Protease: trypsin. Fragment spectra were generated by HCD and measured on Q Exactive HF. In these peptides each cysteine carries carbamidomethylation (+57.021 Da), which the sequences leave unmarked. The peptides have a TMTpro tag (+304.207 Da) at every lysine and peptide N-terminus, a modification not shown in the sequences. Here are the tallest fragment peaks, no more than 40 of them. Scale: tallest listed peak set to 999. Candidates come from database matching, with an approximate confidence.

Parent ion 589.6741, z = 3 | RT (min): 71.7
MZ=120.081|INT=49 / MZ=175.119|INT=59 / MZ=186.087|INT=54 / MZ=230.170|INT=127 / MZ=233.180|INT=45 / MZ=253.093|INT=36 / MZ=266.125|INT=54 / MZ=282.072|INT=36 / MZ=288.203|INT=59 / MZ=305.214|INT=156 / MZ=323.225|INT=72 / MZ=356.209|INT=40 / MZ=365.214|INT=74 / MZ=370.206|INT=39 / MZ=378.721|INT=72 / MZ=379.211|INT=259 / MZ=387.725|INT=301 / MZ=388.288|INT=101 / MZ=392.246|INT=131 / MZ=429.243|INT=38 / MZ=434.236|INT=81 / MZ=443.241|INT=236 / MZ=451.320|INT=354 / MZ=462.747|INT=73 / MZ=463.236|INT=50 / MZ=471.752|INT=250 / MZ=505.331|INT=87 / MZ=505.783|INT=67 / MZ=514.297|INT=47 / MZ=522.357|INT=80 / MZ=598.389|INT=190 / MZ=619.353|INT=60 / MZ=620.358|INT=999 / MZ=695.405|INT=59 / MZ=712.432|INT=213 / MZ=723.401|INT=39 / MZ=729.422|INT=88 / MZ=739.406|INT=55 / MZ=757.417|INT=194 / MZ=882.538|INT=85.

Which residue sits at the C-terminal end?
Lysine, K.

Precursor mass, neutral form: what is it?
The m/z less the proton mass (1.00728), all multiplied by 3, is 1766.000 Da.

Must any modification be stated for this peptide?
No modification to report.

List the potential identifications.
{"SLDHQGINFK": 0.98}

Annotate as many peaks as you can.
451.320	y1
598.389	y2
712.432	y3
882.538	y5
392.246	b1
505.331	b2
620.358	b3
757.417	b4
379.211	b4++
443.241	b5++
471.752	b6++
695.405	y3-NH3
739.406	b4-H2O
370.206	b4-H2O++
434.236	b5-H2O++
462.747	b6-H2O++
463.236	b6-NH3++
729.422	a4
186.087	internal-QG
253.093	internal-DH
266.125	internal-HQ
120.081	immonium F
305.214	cleaved tag

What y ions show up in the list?
y1, y2, y3 and y5.